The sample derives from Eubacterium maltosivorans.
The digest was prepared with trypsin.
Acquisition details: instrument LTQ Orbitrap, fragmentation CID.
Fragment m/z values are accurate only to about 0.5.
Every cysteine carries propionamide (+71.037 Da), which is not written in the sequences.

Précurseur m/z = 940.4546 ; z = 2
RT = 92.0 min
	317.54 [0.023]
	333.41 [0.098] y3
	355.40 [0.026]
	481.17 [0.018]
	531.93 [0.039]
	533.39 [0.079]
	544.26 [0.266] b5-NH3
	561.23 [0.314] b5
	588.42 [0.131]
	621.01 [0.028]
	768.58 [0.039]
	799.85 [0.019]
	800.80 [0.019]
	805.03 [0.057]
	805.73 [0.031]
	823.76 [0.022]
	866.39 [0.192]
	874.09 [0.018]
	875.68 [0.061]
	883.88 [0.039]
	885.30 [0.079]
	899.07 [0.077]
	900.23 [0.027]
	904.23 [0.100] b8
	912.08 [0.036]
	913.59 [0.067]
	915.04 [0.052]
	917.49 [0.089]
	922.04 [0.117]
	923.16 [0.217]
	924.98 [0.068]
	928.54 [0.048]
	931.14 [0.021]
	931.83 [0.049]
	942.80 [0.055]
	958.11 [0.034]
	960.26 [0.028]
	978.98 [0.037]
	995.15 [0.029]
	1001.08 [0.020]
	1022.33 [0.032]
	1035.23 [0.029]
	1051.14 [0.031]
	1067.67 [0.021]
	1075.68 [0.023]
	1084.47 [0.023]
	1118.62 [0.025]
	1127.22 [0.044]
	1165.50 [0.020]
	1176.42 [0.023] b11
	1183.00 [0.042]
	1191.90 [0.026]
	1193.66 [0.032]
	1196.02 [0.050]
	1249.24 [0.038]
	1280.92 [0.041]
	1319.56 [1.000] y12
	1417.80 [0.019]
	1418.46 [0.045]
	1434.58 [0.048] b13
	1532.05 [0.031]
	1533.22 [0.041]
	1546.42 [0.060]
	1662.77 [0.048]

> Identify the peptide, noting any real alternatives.
SLM(+15.99)NVPFVTGNEELDAK (confident)

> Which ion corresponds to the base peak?
Peak m/z 1319.56 -> y12: the last 12 residues (PFVTGNEELDAK), charge 1+.

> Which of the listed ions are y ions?
y3 and y12.

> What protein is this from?
Phosphoserine aminotransferase (serC, A0A4P9CB50), residues 296 to 312.